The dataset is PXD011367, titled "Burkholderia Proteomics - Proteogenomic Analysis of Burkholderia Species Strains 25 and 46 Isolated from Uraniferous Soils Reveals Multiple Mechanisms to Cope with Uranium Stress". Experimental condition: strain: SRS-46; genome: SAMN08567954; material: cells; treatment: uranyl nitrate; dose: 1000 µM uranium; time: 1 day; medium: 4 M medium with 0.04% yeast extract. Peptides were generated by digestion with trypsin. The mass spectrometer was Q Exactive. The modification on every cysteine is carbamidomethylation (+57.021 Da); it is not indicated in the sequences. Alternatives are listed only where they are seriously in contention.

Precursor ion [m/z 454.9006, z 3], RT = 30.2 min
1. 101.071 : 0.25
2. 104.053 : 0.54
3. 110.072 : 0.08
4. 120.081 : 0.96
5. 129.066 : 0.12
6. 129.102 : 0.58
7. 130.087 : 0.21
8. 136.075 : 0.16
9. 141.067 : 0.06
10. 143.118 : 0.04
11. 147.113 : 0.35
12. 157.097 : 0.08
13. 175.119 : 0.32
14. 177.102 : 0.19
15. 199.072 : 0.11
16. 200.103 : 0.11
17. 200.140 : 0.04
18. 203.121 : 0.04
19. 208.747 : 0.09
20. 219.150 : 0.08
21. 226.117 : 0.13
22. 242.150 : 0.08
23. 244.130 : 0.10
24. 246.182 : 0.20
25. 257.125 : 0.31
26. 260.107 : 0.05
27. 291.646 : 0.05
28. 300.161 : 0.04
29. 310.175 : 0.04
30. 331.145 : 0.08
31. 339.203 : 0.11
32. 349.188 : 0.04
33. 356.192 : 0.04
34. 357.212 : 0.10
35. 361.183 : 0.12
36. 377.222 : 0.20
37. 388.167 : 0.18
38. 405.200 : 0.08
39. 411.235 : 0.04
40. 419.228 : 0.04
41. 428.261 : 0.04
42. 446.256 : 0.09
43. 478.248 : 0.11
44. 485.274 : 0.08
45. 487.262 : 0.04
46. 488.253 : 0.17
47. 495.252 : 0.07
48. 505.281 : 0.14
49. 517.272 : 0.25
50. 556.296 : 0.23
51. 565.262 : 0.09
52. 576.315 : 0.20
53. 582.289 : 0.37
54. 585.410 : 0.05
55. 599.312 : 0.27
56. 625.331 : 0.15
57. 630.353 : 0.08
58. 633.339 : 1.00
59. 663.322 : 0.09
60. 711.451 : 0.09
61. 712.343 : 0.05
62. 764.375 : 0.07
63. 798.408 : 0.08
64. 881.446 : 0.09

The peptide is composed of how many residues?
It contains 12 residues.

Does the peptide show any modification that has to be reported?
No modifications to list.

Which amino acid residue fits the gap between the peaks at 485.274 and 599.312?
A difference of 114.038 is observed; it matches asparagine (N), residue mass 114.043.

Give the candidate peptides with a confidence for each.
1. DKLQNMGAQMVK - 0.99

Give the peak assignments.
147.113 (y_1 +K); 246.182 (y_2 +V); 377.222 (y_3 +M); 505.281 (y_4 +Q); 576.315 (y_5 +A); 633.339 (y_6 +G); 764.375 (y_7 +M); 244.130 (b_2 +DK); 357.212 (b_3 +L); 485.274 (b_4 +Q); 599.312 (b_5 +N); 300.161 (b_5++); 129.102 (y_1-H2O); 130.087 (y_1-NH3); 488.253 (y_4-NH3); 226.117 (b_2-H2O); 339.203 (b_3-H2O); 582.289 (b_5-NH3); 291.646 (b_5-NH3++); 712.343 (b_6-H2O); 129.066 (internal GA); 200.103 (internal AQ); 242.150 (internal LQ); 257.125 (internal GAQ); 260.107 (internal QM); 331.145 (internal AQM); 356.192 (internal LQN); 388.167 (internal MGAQ); 101.071 (Imm-Q); 104.053 (Imm-M)

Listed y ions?
y1, y2, y3, y4, y5, y6 and y7.

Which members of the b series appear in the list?
b2, b3, b4 and b5.

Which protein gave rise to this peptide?
Chaperonin GroEL (groEL, Q9ZFE0, Burkholderia cepacia), residues 64 to 75; it is shared, with other genes numbering 3.

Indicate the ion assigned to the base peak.
That peak, m/z 633.339, is y_6: the last 6 residues (GAQMVK), charge 1+.